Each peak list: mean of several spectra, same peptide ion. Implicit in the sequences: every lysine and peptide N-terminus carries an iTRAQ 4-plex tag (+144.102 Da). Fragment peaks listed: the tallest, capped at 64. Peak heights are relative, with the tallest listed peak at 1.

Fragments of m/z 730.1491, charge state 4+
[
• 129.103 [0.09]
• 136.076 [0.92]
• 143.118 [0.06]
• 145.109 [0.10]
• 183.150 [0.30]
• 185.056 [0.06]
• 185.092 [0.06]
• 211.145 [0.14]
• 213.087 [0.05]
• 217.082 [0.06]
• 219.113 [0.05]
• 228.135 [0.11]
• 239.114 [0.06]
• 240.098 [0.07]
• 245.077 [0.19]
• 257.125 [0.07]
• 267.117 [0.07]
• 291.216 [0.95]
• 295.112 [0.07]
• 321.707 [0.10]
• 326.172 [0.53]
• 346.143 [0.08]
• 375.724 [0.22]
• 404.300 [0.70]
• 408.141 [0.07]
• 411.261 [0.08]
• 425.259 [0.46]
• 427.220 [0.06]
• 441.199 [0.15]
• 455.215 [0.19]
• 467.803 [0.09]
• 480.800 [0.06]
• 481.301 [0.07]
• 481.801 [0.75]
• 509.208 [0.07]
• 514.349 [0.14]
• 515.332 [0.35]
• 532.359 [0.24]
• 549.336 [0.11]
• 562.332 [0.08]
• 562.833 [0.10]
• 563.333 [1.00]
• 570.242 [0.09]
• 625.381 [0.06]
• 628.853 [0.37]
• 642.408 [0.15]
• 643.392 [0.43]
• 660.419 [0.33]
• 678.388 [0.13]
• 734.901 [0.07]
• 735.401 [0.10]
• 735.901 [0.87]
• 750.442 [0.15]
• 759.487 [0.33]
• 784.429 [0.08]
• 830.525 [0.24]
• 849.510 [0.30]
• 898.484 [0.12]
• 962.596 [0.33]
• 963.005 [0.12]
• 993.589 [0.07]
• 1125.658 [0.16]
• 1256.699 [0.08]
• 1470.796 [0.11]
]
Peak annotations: 136.076 [immonium Y], 145.109 [whole tag], 183.150 [internal PI-CO], 185.092 [internal DP-CO], 211.145 [internal PI], 213.087 [internal DP], 217.082 [internal DE-CO], 228.135 [internal VQ], 245.077 [internal DE], 257.125 [internal QQ], 267.117 [internal YM-CO], 291.216 [y1], 295.112 [internal YM], 326.172 [internal DPI], 346.143 [internal MVD], 375.724 [b4^2], 404.300 [y2], 408.141 [internal DEY], 425.259 [b5^2], 441.199 [internal DPID], 455.215 [internal PIDE], 481.801 [b6^2], 509.208 [internal YMVD], 514.349 [y3-H2O], 515.332 [y3-NH3], 532.359 [y3], 563.333 [b7^2], 628.853 [b8^2], 642.408 [y4-H2O], 643.392 [y4-NH3], 660.419 [y4], 678.388 [b9^2], 735.901 [b10^2], 750.442 [b4], 759.487 [y5], 784.429 [b11^2], 830.525 [y6], 849.510 [b5], 898.484 [b13^2], 962.596 [b6], 963.005 [b14^2], 993.589 [y7], 1125.658 [b7], 1256.699 [b8], 1470.796 [b10]
Leading candidate: KGFEVIYMVDPIDEYAVQQLK
Conf.: 99%
Close rivals: -
Mods: only the fixed ones | Theoretical neutral mass: 2916.5672 Da | Intensity explained: 89% | Bond coverage: 16 of 20 | Order not shown by the fragments: K1-E4, I12-D13

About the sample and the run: Sample from Plasmodium falciparum. Spectra were acquired by HCD fragmentation.